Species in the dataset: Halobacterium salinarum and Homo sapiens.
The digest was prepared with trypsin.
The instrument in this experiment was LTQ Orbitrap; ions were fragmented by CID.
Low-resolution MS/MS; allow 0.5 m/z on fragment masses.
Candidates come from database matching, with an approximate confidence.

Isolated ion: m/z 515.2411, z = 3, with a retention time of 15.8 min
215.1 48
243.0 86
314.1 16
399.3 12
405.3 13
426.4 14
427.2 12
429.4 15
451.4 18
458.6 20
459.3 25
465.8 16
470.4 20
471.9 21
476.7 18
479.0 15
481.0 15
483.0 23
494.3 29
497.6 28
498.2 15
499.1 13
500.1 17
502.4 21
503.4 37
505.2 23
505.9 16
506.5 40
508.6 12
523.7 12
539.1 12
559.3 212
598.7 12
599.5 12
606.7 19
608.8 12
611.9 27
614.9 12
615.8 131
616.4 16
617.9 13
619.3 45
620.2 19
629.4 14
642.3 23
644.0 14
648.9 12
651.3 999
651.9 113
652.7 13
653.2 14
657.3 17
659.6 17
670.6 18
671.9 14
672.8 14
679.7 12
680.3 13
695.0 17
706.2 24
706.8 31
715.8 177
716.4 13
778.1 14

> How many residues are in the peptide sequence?
Residue count: 13.

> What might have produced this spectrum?
IEALAEDDHVEM(+15.99)R, 0.99

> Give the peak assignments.
y7++: 459.3
y9++ +AE: 559.3
y10++ +L: 615.8
y11++ +A: 651.3
y12++ +E: 715.8
b2 +IE: 243.0
b11++: 611.9
y11-H2O++: 642.3
y12-H2O++: 706.8
a2: 215.1

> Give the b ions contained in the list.
b2 and b11.